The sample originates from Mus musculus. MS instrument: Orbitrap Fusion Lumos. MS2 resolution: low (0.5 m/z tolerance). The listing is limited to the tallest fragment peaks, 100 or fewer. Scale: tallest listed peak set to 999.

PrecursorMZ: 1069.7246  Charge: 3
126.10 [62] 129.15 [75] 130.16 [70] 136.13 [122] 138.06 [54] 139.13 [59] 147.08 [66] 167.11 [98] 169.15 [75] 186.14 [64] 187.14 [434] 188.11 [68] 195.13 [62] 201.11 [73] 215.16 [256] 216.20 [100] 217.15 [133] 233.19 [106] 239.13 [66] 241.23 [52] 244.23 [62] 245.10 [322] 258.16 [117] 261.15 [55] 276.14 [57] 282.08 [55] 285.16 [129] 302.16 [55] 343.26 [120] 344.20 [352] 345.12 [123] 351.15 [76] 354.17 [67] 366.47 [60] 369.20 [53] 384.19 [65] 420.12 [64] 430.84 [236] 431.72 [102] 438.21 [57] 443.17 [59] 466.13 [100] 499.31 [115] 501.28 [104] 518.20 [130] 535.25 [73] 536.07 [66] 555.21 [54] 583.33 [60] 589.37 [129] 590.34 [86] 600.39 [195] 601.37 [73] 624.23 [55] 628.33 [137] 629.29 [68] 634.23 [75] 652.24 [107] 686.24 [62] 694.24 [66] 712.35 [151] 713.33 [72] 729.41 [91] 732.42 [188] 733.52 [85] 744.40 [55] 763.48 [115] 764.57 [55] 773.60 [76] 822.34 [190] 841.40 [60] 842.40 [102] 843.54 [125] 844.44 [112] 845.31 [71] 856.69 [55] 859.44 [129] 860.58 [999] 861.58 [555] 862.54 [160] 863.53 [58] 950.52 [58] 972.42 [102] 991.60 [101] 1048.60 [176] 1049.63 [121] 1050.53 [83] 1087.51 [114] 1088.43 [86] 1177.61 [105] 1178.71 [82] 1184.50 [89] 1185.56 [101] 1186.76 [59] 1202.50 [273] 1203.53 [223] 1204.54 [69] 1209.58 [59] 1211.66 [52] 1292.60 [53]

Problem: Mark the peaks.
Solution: 147.08 (y1), 343.26 (y3), 499.31 (y4), 600.39 (y5), 763.48 (y6), 860.58 (y7), 430.84 (y7^2), 991.60 (y8), 1048.60 (y9), 1177.61 (y10), 589.37 (y10^2), 1292.60 (y11), 245.10 (b2), 344.20 (b3), 628.33 (b5), 729.41 (b6), 972.42 (b8), 1087.51 (b9), 1202.50 (b10), 129.15 (y1-H2O), 843.54 (y7-NH3), 822.34 (y14-H3PO4^2), 1184.50 (b10-H2O), 1185.56 (b10-NH3), 217.15 (a2), 136.13 (Imm-Y), 601.37 (y5 isotope), 629.29 (b5 isotope), 764.57 (y6 isotope), 861.58 (y7 isotope), 1049.63 (y9 isotope), 1088.43 (b9 isotope), 1178.71 (y10 isotope), 1203.53 (b10 isotope)

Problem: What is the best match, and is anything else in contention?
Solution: DEVFHTDQDDPS[Phospho]S[Phospho]S[Phospho]DDEGMPYTRPVK - secure, 99%